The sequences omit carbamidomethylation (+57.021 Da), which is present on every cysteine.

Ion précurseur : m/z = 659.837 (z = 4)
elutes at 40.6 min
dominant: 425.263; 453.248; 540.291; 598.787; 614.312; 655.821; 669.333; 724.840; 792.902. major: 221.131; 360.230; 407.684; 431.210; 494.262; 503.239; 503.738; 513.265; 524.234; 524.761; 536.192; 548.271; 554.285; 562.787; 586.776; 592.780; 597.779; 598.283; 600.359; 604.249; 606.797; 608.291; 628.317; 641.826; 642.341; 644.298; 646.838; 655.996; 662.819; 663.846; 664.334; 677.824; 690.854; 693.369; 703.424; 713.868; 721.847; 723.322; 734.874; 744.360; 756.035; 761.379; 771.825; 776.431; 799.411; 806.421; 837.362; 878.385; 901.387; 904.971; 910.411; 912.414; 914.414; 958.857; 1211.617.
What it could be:
1. GIWHNDNKTFLVWINEEDHLR 90%
Elemental formula: C120H174N34O34; Share of listed intensity explained: 30%; Bond coverage: 9 of 20; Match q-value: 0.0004; Measured neutral mass: 2635.319 Da; Order taken from the database: G1-N5, K8-L11, V12-W13, N15-E16, H19-R21
Annotation: y4+ (540.291) | y10++ (655.821) | b10-NH3++ (598.787) | y5+ (669.333) | y3+ (425.263) | b6+ (723.322) | b5+ (608.291) | b10-H2O++ (598.283) | b13++ (806.421) | y7+ (912.414) | b11++ (663.846) | int. FLV (360.230) | y9-NH3++ (597.779) | b9-H2O++ (524.761) | b7+ (837.362)

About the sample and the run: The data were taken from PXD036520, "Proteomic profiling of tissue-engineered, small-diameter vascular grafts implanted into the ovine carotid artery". organism=Ovis aries. Proteolysis was carried out with trypsin. The mass spectrometer used for acquisition was timsTOF Pro.